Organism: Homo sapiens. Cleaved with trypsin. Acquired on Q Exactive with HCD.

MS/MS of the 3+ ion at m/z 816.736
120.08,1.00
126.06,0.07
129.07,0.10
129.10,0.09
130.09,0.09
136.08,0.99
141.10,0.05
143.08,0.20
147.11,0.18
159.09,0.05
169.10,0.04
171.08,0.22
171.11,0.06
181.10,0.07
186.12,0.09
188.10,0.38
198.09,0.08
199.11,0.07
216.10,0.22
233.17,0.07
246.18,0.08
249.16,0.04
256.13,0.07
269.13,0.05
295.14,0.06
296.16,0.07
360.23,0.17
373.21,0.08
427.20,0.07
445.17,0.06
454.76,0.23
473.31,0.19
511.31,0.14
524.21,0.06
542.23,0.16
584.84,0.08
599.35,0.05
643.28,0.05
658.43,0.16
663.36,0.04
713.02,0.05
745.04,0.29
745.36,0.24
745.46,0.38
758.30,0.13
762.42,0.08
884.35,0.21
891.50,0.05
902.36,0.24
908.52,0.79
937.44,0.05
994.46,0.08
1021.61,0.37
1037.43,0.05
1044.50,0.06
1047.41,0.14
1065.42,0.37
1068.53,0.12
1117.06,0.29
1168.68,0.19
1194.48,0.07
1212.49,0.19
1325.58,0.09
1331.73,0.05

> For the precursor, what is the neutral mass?
Using (m/z − 1.00728) × 3, the mass is 2447.186 Da.

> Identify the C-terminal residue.
The residue is lysine (K).

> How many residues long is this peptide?
The peptide has 21 residues.

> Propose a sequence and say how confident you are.
NTPPTMDTDGSYFLYSK(+57.02)LNVK (confidence 90%)

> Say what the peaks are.
Imm-F = 120.08, Imm-Y = 136.08, y7+ = 908.52, a2+ = 188.10, y6+ = 745.46, y8+ = 1021.61, y19+++ = 745.04, y19++ = 1117.06, y7++ = 454.76, b2+ = 216.10, y4+ = 473.31, y9+ = 1168.68, y1+ = 147.11, y3+ = 360.23, int(PPTMD) = 542.23, y5+ = 658.43, y8++ = 511.31, y18++ = 1068.53, y1-NH3+ = 130.09, y1-H2O+ = 129.10, b2-H2O+ = 198.09, y9++ = 584.84, y2+ = 246.18, int(PPTM) = 427.20, int(TP) = 199.11, int(TP-H2O) = 181.10, int(TPP) = 296.16, b3-H2O+ = 295.14, int(TP-CO) = 171.11, int(PTMD) = 445.17, int(PPTMDT) = 643.28, y7-NH3+ = 891.50, y10+ = 1331.73